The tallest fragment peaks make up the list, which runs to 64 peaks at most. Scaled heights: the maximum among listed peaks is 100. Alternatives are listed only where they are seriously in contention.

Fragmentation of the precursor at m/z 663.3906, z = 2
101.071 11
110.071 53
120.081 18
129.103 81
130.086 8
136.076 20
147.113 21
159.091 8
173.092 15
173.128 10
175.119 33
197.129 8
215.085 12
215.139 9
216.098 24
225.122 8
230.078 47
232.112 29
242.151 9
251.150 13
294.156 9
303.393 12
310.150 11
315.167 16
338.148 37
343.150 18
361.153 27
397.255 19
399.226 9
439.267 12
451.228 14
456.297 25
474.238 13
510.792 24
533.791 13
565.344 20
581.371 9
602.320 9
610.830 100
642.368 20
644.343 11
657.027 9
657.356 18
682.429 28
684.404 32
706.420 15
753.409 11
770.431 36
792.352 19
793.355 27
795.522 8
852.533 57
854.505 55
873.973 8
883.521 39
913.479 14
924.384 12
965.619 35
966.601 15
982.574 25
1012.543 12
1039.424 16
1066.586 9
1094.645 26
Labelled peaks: y1 +K 147.11, y3 +HI 397.26, y5 +AL 581.37, y6 +T 682.43, y7 +I 795.52, y8 +G 852.53, y9 +L 965.62, y10 +E 1094.65, b2 +CK 232.11, b3 +E 361.15, b4 +L 474.24, b6 +GI 644.34, b10 1066.59, b10++ 533.79, y1-H2O 129.10, y1-NH3 130.09, b2-NH3 215.09, b3-H2O 343.15, Imm-H 110.07
Best candidate: CKELGITALHIK [99%]
Molecular formula: C59H104N16O16S; Mass error: +9.8 ppm; Explained intensity: 34%; Backbone bonds with an ion: 9 of 11; Organism: Homo sapiens; Precursor neutral mass: 1324.767 Da; Order not fixed by the main ion series: C1-K2, A8-L9

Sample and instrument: Source species: Homo sapiens. Proteins were cut into peptides with trypsin. Mass spectrometer: Q Exactive HF. Fragmentation method: HCD.